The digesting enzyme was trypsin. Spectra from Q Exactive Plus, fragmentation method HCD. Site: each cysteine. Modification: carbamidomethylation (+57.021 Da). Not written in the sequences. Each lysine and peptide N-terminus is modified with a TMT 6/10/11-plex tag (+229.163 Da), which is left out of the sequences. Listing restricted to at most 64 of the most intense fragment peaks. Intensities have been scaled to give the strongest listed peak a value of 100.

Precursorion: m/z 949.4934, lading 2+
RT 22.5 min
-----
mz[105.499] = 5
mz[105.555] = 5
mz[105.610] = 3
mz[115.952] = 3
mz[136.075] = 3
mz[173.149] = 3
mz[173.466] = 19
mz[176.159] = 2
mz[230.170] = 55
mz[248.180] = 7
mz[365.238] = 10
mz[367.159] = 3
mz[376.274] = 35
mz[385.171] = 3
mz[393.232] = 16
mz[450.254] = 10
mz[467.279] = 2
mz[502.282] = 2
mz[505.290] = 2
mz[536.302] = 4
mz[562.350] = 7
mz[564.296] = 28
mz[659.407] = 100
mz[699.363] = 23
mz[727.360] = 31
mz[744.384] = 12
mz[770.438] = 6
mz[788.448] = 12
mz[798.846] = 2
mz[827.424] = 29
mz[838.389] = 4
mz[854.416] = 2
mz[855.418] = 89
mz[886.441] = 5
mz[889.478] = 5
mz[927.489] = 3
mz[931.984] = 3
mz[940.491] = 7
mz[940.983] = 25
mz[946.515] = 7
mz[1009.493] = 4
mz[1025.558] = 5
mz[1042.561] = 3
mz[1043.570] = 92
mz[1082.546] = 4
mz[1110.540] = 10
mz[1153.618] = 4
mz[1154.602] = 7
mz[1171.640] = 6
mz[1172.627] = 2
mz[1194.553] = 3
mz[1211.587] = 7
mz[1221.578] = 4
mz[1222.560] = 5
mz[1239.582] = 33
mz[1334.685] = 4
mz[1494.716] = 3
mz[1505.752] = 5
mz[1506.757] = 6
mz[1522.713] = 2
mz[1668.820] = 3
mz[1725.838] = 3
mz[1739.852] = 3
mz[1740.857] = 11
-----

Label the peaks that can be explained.
376.274  y1 +K
562.350  y2 +W
659.407  y3 +P
788.448  y4 +E
946.515  y6 +GT
1043.570  y7 +P
1334.685  y9 +YQ
1505.752  y11 +GN
393.232  b1 +Y
450.254  b2 +G
564.296  b3 +N
727.360  b4 +Y
855.418  b5 +Q
1009.493  b7 +PG
1110.540  b8 +T
1239.582  b9 +E
1522.713  b11 +PW
770.438  y4-H2O
1025.558  y7-H2O
1153.618  y8-H2O
1154.602  y8-NH3
838.389  b5-NH3
1221.578  b9-H2O
1222.560  b9-NH3
365.238  a1
536.302  a3
699.363  a4
827.424  a5
1082.546  a8
1211.587  a9
1494.716  a11
940.491  precursor-H2O++
940.983  precursor-NH3++
385.171  int PGTE
136.075  Y immonium
230.170  tag ion
1506.757  y11 M+1

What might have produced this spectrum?
- YGNYQPGTEPWK, probability 0.99

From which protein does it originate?
Rab GDP dissociation inhibitor (CTHT_0029670, G0S8F2, Chaetomium thermophilum), residues 59 to 70.

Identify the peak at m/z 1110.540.
You are looking at b8 at m/z 1110.540, which corresponds to the first 8 residues (YGNYQPGT), charge 1+.

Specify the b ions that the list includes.
b1, b2, b3, b4, b5, b7, b8, b9 and b11.